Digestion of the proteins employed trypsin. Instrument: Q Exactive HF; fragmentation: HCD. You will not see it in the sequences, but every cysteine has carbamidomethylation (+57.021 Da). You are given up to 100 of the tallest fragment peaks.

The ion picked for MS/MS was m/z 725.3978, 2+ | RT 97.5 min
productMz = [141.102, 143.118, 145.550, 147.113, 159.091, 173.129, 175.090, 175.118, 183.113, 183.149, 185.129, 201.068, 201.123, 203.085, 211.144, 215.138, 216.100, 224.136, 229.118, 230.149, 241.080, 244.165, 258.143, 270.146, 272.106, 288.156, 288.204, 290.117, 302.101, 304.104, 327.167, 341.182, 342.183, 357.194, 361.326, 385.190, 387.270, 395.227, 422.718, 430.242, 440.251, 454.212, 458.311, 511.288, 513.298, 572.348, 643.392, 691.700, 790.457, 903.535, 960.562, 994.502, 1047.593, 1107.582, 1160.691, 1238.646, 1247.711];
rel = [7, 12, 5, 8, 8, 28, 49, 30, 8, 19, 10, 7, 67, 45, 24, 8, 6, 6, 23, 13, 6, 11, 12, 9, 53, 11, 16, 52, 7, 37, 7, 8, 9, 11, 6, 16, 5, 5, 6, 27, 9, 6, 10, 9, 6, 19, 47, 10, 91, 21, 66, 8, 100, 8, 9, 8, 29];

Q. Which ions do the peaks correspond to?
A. {"173.129": "int. SL-CO", "175.090": "a2", "175.118": "y1", "183.113": "int. SL-H2O", "201.123": "int. SL", "203.085": "b2", "258.143": "int. LSG", "270.146": "int. SLS-H2O", "272.106": "b3-H2O", "288.156": "int. SLS", "288.204": "y2", "290.117": "b3", "385.190": "b4-H2O", "387.270": "y3", "458.311": "y4", "572.348": "y5", "643.392": "y6", "790.457": "y7", "903.535": "y8", "960.562": "y9", "1047.593": "y10", "1160.691": "y11", "1247.711": "y12"}

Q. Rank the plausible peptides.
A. AMSLSGLFANAVLR
Reliability: very high, 99%
Next best: nothing close

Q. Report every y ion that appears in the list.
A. y1, y2, y3, y4, y5, y6, y7, y8, y9, y10, y11 and y12.

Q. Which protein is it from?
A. Somatotropin (GH1, P01246), residues 30 to 43 (not unique: other genes encoding it, 4).